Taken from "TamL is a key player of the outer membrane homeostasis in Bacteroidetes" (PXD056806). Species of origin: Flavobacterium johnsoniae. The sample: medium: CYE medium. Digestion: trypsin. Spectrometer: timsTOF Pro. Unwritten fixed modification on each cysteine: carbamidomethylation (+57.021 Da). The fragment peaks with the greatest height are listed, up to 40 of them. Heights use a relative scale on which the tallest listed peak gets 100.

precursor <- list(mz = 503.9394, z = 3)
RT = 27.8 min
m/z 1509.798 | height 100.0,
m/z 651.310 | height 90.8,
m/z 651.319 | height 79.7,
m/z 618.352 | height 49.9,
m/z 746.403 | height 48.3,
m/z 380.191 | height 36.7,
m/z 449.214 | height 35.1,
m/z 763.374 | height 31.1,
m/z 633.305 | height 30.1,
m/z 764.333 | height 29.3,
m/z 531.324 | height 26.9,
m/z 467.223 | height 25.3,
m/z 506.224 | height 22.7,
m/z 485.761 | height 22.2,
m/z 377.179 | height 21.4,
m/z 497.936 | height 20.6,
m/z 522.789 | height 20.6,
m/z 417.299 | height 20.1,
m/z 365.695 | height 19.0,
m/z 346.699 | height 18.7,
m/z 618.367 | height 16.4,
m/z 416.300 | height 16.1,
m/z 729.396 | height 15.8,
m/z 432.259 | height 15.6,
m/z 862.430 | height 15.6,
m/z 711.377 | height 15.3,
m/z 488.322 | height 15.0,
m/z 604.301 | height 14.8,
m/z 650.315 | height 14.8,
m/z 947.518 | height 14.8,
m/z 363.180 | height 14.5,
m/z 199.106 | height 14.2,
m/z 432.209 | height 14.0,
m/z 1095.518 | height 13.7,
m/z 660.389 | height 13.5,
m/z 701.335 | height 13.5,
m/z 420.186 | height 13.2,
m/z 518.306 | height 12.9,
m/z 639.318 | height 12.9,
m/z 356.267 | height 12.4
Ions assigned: b3 = 380.191, y3 = 416.300, b4-H2O = 449.214, b4 = 467.223, precursor-H2O(3+) = 497.936, y4 = 531.324, b11(2+) = 604.301, y5 = 618.352, b6-H2O = 633.305, b6 = 651.310, y6-NH3 = 729.396, y6 = 746.403, precursor = 1509.798
Proposed sequence: HLESPSLQSDLKR
Estimated confidence: 0.99
Modifications: none
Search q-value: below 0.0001
Stretches of unproven order: H1-E3, P5-S6, K12-R13